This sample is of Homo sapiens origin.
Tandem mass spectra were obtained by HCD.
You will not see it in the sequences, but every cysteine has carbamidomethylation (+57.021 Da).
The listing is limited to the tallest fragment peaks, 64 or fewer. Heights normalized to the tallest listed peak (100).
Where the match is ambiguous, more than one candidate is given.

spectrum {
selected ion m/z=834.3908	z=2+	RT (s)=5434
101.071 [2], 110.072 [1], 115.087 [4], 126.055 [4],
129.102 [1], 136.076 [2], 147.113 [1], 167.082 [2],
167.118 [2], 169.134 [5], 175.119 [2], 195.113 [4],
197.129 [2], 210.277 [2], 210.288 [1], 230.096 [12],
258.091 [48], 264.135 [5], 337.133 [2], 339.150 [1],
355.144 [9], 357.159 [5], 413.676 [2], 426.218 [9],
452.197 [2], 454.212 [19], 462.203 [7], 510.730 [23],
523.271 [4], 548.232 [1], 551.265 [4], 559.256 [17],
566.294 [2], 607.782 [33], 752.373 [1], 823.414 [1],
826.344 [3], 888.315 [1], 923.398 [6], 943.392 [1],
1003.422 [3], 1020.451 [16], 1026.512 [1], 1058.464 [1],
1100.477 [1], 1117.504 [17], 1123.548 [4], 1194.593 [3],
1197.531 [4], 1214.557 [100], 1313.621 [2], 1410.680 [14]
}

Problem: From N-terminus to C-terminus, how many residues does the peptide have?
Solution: 14 residues.

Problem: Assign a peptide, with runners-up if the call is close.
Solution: PCPVPPPPPCCHPR
Match probability: 90%

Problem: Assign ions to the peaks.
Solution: 110.072: H immonium, 167.118: int PP-CO, 169.134: int PV-CO, 175.119: y1, 195.113: int PP, 197.129: int PV, 230.096: a2, 258.091: b2, 337.133: b3-H2O, 355.144: b3, 357.159: int CPV, 426.218: a4, 452.197: int PPPC, 454.212: b4, 462.203: y7 2+, 510.730: y8 2+, 523.271: a5, 551.265: b5, 559.256: y9 2+, 607.782: y10 2+, 826.344: y6, 923.398: y7, 1003.422: y8-NH3, 1020.451: y8, 1100.477: y9-NH3, 1117.504: y9, 1197.531: y10-NH3, 1214.557: y10, 1313.621: y11, 1410.680: y12

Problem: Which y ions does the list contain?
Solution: y1, y6, y7, y8, y9, y10, y11 and y12.

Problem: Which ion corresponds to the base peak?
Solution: The signal at m/z 1214.557 corresponds to y10, namely the last 10 residues (PPPPPCCHPR), charge 1+.